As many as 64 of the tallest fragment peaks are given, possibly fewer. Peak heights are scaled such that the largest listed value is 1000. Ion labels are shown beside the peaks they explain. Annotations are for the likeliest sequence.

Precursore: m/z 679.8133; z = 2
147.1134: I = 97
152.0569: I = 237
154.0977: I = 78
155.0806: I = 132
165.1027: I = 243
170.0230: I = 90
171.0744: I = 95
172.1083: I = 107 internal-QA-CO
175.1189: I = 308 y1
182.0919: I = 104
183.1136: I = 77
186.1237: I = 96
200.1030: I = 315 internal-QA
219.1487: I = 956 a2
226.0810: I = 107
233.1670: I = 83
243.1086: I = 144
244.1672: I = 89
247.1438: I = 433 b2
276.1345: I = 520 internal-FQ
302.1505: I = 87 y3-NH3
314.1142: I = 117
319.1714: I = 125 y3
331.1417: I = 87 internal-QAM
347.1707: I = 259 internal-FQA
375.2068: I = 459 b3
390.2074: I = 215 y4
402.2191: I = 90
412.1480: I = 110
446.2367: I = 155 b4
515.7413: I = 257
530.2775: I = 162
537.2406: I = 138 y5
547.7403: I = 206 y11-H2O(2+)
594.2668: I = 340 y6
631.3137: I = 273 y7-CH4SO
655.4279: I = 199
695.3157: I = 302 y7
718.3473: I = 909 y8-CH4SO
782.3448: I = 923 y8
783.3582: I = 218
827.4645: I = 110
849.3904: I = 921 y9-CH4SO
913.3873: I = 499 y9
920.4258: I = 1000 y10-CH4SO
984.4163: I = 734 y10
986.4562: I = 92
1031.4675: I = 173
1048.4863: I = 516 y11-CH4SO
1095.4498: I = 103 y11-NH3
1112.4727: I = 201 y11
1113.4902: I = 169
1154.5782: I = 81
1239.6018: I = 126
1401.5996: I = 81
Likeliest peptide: VFQAMSTGM(+15.99)AGSR (high)
Chemical formula: C55H91N17O19S2 | Share of listed intensity explained: 75% | Backbone bonds with an ion: 10 of 12 | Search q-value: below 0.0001 | Protein: 2-hydroxy-3-oxopropionate reductase (Tartronate semialdehyde reductase) (garR, Q1LJI2) | Taxon: Cupriavidus metallidurans | Residues whose order the peaks leave open: V1-F2, G11-S12

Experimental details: The specimen is from Cupriavidus metallidurans CH34. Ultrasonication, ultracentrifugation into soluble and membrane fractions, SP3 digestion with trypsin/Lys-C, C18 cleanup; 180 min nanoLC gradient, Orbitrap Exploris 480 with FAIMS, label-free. Recorded for this sample: medium: Tris-buffered mineral salt medium with sodium gluconate. Proteins were digested with trypsin. Instrument: Orbitrap Exploris 480, HCD.